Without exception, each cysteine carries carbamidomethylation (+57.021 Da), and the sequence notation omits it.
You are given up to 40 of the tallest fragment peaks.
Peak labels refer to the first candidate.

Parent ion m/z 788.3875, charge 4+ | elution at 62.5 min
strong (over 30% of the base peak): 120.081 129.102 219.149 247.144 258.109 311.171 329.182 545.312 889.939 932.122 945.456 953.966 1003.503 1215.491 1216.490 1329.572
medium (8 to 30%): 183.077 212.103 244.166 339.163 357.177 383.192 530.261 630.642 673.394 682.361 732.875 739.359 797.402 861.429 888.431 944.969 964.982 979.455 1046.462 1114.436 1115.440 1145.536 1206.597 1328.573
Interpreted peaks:
imm. F	120.081
y1-H2O	129.102
b2-H2O	183.077
b3	258.109
a4	329.182
b4-H2O	339.163
b4	357.177
int PDGL	383.192
int PDGLF	530.261
y5	545.312
y13²⁺	732.875
b8	739.359
y14²⁺	797.402
y16²⁺	861.429
y17²⁺	889.939
y26³⁺	932.122
y18-H2O²⁺	944.969
y18²⁺	953.966
y8	979.455
y19²⁺	1003.503
b10	1046.462
b11	1145.536
y22²⁺	1206.597
Putative peptide: EAGVPDGLFCVVQGGAETGTLLCHHPMVAK (prob. 0.90)
Theoretical neutral mass: 3149.5096 Da | Matched intensity: 53% | Bonds covered: 12 of 29 | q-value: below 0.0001 | Precursor neutral mass: 3149.521 Da | Stretches of unproven order: E1-G3, P5-L8, F9-C10, G15-A16, T18-L22, C23-H25, P26-K30

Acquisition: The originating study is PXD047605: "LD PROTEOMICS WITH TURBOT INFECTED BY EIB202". Organism: Scophthalmus maximus. The sample: material: liver lipid droplets; time: 48 hours post-injection; treatment: PBS injection (control). Proteolysis was carried out with trypsin. Instrument: Q Exactive HF, HCD.